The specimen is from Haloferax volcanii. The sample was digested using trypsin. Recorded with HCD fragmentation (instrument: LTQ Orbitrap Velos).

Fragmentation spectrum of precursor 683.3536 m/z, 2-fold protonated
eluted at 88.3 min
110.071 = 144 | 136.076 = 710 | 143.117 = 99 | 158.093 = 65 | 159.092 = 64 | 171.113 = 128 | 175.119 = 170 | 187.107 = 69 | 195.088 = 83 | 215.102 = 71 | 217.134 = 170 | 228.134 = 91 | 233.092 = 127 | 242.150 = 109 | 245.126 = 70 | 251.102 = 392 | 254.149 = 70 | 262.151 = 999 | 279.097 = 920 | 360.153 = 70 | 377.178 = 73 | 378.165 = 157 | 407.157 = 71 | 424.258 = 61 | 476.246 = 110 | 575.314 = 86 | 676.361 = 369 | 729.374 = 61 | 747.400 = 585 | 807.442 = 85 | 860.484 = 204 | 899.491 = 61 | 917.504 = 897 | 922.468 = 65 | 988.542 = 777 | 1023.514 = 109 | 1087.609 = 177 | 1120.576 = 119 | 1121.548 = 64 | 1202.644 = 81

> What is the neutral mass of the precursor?
That works out to 1364.693 Da: (m/z − 1.00728) × 2.

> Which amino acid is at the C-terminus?
Arginine, written R.

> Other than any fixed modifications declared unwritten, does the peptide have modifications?
Nope.

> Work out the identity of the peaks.
262.15 is y2 | 279.10 is b2 | 917.50 is y9 | 988.54 is y10 | 136.08 is immonium Y | 747.40 is y7 | 251.10 is a2 | 676.36 is y6 | 860.48 is y8 | 1087.61 is y11 | 175.12 is y1 | 378.17 is b3 | 171.11 is internal VA | 476.25 is y4 | 242.15 is internal AGL | 143.12 is internal VA-CO | 228.13 is internal VAG | 575.31 is y5 | 1202.64 is y12 | 377.18 is y3 | 215.10 is internal DV | 245.13 is y2-NH3 | 360.15 is b3-H2O | 187.11 is internal DV-CO | 158.09 is y1-NH3 | 899.49 is y9-H2O

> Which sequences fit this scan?
YDVAGLATVVDSR (99%)